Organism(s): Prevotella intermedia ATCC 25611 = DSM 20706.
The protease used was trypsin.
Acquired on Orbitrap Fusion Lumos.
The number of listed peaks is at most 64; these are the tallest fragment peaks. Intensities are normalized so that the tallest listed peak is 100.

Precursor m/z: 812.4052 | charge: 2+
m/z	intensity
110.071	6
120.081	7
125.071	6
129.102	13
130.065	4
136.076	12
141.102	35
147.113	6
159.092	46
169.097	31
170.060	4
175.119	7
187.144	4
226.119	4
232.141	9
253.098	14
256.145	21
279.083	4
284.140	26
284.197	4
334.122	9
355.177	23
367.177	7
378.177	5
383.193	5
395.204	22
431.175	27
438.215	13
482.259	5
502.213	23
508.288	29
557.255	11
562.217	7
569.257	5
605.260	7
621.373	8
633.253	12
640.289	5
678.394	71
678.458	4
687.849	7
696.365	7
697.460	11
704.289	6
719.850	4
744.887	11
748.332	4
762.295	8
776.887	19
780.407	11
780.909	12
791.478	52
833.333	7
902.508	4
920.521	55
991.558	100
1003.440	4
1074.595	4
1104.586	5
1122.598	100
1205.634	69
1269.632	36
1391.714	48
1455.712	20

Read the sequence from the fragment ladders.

Precursor at m/z 812.4052 and 2+, hence neutral mass 1622.796 Da.

Start at 19.018 (water plus a proton) and follow the y series from the C-terminus:
y1 175.119: +156.101 = R
y2 232.141: +57.022 = G
y3 395.204: +163.063 = Y
y4 508.288: +113.084 = L/I
y5 621.373: +113.085 = L/I
y6 678.394: +57.021 = G
y7 791.478: +113.084 = L/I
y8 920.521: +129.043 = E
y9 991.558: +71.037 = A
y10 1122.598: +131.040 = M
y11 1269.632: +147.034 = M(+15.99)
y12 1455.712: +186.080 = W
MH+ exceeds the last y ion by 168.09, corresponding to a gap that may be A + P (this step gives no order)

Stepping through the b ions from the N-terminus, beginning from a proton (1.007):
b2 169.097: +168.090 = a gap that may be A + P (this step gives no order)
b3 355.177: +186.080 = W
b4 502.213: +147.036 = M(+15.99)
b5 633.253: +131.040 = M
b6 704.289: +71.036 = A
b7 833.333: +129.044 = E
b9 1003.440: +170.107 = a gap that may be A + V, or G + L/I (this step gives no order)

Combined: [168.090 Da]WM(+15.99)MAELGLLYGR. These steps give only the mass of each gap. L stands for leucine or isoleucine, which have the same mass.

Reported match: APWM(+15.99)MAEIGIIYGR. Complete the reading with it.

168.090 Da is AP, whose residues add up to 168.090.
Total: 1622.795 Da calculated, 1622.796 Da from the precursor.

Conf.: very strong
Identified fragments:
y1	175.12
y2	232.14
y3	395.20
y4	508.29
y5	621.37
y6	678.39
y7	791.48
y8	920.52
y9	991.56
y10	1122.60
y11	1269.63
y12	1455.71
y13(2+)	776.89
b2	169.10
b3	355.18
b4	502.21
b5	633.25
b6	704.29
b7	833.33
b9	1003.44
y3-NH3	378.18
y8-H2O	902.51
y10-H2O	1104.59
y11-CH4SO	1205.63
y12-CH4SO	1391.71
y12-NH3(2+)	719.85
y13-CH4SO(2+)	744.89
b4-CH4SO	438.22
b5-CH4SO	569.26
b6-CH4SO	640.29
a2	141.10
a5	605.26
prec-CH4SO(2+)	780.41
int(PW-CO)	256.15
int(M(+15.99)M)	279.08
int(PW)	284.14
int(IGI)	284.20
int(WM(+15.99))	334.12
int(PWM(+15.99))	431.18
int(PWM(+15.99)M)	562.22
int(PWM(+15.99)MAE)	762.30
immonium Y	136.08
immonium W	159.09
prec-CH4SO(2+) 13C	780.91